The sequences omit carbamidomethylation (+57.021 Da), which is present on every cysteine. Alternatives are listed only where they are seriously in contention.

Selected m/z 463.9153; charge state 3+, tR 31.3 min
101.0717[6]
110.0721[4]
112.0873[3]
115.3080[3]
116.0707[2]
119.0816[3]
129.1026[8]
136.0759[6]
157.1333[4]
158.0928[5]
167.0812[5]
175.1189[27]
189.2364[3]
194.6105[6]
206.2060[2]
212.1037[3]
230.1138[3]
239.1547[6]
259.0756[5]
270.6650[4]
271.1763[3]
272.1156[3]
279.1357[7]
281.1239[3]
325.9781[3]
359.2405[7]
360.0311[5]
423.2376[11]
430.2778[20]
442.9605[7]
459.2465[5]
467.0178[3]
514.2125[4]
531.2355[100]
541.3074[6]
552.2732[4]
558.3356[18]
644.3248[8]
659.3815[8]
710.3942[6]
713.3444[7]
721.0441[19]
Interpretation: RCVDISTQAAIR
Confidence: fair
Alternatives: RCVDISTQAALR [speculative]
The sequence fits with Ile and with Leu.
Measured neutral mass: 1388.724 Da
Fragment ions, taking the likeliest candidate:
b4+	531.2355
y1+	175.1189
y4+	430.2778
y5+	558.3356
y6+	659.3815
b5+	644.3248
b6-H2O+	713.3444
y3+	359.2405
imm(Q)	101.0717
y5-NH3+	541.3074
y1-NH3+	158.0928
b4-NH3+	514.2125
int. TQ	230.1138
y2-NH3+	271.1763
imm(R-NH3)	112.0873
int. TQ-H2O	212.1037

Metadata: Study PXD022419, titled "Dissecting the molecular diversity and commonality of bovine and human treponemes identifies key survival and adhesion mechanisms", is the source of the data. Conditions of this sample: material: cell pellet. Digestion: trypsin. Analysis was carried out on Q Exactive.